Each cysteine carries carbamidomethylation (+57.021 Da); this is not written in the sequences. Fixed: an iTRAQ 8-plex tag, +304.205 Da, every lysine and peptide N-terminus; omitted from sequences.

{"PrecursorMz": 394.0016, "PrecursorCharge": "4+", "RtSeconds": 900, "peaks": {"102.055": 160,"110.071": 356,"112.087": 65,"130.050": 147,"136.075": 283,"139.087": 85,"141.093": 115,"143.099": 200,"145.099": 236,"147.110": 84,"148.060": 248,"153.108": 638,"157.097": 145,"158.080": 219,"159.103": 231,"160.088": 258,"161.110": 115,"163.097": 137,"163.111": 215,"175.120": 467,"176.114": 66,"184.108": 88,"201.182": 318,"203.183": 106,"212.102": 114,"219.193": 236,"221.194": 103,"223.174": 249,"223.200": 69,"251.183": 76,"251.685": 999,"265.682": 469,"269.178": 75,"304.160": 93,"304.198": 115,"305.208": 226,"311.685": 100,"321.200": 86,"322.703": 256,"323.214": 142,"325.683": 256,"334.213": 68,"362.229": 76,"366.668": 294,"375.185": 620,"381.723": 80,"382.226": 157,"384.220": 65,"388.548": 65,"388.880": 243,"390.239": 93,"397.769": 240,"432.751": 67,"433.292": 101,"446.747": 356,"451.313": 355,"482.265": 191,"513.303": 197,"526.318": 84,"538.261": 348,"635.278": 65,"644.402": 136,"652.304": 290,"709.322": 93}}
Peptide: GKAEGAK, strong
PTMs: only the fixed ones
Precursor error: +0.6 ppm
Share of listed intensity explained: 11%
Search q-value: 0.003
Peak assignments:
E immonium 102.055
intact tag 305.208
b1 362.229
y5-NH3++ 381.723
y5++ 390.239
b2++ 397.769
b3++ 433.292
y1 451.313
b5++ 526.318

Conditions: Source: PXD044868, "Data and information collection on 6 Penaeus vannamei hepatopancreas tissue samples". The sample comes from Penaeus vannamei. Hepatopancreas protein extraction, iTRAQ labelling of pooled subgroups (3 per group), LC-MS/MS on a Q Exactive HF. Recorded for this sample: material: hepatopancreas; treatment: white spot syndrome virus infection; time: 12 h post infection. Protein cleavage by trypsin. The mass spectrometer used for acquisition was Q Exactive HF.